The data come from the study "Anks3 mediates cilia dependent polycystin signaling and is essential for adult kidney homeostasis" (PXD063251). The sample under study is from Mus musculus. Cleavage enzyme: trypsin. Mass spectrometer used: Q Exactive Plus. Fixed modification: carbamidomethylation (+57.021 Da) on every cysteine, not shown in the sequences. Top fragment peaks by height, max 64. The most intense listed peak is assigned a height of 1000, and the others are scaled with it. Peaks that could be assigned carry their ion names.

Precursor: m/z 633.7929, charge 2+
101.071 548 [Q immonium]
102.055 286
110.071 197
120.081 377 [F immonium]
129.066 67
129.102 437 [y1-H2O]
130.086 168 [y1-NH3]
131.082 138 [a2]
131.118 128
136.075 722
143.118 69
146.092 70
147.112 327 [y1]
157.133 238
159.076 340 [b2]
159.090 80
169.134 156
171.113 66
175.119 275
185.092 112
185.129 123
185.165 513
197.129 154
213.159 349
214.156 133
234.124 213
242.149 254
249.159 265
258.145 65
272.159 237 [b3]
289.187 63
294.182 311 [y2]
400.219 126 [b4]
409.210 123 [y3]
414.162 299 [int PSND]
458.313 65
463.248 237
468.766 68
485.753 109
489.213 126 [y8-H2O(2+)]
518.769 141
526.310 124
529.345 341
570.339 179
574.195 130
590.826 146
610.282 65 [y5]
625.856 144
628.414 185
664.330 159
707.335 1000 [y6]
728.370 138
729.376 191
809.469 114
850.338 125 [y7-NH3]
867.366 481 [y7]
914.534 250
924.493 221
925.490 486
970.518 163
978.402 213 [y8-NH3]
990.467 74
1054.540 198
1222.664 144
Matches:
1. TGLQCPSNDFK (confidence 0.99)
Chemical formula: C53H83N15O19S
Theoretical neutral mass: 1265.5710 Da
Precursor error: +0.2 ppm
Explained intensity: 39%
Backbone bonds with an ion: 8 of 10
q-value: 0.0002
Species: Mus musculus
Neutral mass: 1265.571 Da